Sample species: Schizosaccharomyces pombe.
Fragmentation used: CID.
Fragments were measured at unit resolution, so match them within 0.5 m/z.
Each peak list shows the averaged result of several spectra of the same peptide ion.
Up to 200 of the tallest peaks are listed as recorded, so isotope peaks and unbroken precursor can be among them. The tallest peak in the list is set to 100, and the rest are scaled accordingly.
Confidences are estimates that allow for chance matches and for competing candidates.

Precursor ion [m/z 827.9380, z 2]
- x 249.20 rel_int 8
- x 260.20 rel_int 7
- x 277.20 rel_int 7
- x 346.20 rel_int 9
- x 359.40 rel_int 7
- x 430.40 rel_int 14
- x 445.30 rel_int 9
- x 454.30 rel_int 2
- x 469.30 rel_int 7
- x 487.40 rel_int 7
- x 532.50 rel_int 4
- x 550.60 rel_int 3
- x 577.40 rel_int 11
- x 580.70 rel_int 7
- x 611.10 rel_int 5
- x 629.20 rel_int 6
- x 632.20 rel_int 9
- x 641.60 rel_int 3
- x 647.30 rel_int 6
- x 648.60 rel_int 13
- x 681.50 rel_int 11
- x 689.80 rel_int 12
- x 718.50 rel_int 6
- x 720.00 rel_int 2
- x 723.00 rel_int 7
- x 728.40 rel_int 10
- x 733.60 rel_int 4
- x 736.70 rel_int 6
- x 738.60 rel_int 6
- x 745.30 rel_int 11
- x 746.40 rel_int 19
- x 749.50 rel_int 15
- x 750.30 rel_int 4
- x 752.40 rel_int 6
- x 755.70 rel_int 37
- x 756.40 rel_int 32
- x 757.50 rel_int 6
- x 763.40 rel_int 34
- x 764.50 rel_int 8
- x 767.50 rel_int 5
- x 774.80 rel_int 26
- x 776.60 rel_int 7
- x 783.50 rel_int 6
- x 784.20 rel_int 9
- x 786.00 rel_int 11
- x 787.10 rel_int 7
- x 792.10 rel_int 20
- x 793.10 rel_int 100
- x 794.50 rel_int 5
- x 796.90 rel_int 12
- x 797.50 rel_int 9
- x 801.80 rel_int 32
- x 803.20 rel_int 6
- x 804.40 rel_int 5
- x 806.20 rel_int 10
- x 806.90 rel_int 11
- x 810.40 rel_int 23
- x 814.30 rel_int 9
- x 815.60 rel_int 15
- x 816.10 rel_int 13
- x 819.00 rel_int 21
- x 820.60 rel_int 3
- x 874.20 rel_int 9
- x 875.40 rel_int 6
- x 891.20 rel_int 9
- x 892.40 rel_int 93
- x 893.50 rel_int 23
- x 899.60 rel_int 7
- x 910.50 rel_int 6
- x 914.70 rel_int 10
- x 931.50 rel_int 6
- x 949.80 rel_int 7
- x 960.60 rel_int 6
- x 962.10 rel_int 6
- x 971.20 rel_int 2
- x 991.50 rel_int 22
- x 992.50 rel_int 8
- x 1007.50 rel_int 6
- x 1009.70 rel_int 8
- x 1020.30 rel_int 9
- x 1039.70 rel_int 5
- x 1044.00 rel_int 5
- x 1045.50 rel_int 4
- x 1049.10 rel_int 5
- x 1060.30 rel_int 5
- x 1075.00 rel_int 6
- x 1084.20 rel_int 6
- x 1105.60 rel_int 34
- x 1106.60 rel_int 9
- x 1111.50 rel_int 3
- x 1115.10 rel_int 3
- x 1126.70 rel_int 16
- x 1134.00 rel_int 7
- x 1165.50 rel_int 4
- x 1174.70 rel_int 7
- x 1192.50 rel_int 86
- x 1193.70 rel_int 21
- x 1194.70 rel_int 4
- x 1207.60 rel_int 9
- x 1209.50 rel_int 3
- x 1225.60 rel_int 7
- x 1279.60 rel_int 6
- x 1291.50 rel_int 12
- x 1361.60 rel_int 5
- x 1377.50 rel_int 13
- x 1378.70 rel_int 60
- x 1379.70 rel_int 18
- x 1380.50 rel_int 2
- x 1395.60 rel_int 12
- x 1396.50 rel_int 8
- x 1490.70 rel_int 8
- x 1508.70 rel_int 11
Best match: YISVSNVEDAFAVIK - 0.99
Formula: C76H119N17O24
Theoretical neutral mass: 1653.8614 Da
Intensity explained: 42%
Peak identities: 260.20: y2, 430.40: y4, 577.40: y5, 763.40: y7, 991.50: y9, 1105.60: y10, 1192.50: y11, 1378.70: y13, 689.80: y13++, 277.20: b2, 1007.50: b9, 1225.60: b11, 1395.60: b13, 1508.70: b14, 1361.60: y13-NH3, 346.20: b3-H2O, 445.30: b4-H2O, 647.30: b6-NH3, 1207.60: b11-H2O, 1279.60: b12-NH3, 1490.70: b14-H2O, 249.20: a2, 745.30: b7-H2O or y7-H2O, 892.40: y8 or b8, 819.00: precursor-H2O++, 764.50: y7 13C, 992.50: y9 13C, 1106.60: y10 13C, 1193.70: y11 13C, 1379.70: y13 13C, 1396.50: b13 13C